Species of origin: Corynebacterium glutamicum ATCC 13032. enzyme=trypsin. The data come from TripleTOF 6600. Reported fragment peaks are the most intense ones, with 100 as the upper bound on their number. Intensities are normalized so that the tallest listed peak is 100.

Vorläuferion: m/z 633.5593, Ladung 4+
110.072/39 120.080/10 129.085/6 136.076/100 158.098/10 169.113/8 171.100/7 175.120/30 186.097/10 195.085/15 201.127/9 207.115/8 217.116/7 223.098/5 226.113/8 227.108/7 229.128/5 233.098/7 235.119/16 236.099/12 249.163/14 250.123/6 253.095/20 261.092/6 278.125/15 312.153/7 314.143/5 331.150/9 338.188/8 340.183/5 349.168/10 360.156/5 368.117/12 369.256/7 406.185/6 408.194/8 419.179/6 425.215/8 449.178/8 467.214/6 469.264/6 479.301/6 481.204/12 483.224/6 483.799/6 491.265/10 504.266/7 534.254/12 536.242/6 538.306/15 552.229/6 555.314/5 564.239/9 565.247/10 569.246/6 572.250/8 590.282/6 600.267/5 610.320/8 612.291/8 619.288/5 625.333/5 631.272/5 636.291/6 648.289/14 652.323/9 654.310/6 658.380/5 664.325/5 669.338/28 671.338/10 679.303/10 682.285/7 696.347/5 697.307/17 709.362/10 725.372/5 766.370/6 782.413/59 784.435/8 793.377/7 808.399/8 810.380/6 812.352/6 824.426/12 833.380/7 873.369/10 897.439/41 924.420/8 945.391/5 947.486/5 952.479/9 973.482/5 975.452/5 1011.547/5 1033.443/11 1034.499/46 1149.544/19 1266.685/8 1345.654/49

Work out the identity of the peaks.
[(175.120, "y1 +R"), (338.188, "y2 +Y"), (425.215, "y3 +S"), (538.306, "y4 +L"), (669.338, "y5 +M"), (782.413, "y6 +L"), (897.439, "y7 +D"), (1034.499, "y8 +H"), (1149.544, "y9 +D"), (1345.654, "y11 +PV"), (810.380, "b7"), (924.420, "b8 +N"), (408.194, "y3-NH3"), (652.323, "y5-NH3"), (664.325, "b6-H2O"), (793.377, "b7-NH3"), (249.163, "a2"), (235.119, "internal PH"), (253.095, "internal DH"), (312.153, "internal PVD"), (360.156, "internal DLM"), (368.117, "internal DHD"), (406.185, "internal NPHG"), (481.204, "internal DHDL"), (564.239, "internal PVDHD"), (697.307, "internal PHGQNY"), (110.072, "immonium H"), (136.076, "immonium Y")]

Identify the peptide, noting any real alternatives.
IYNPHGQNYVPVDHDLMLSYR
Match confidence: 99%

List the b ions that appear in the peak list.
b7 and b8.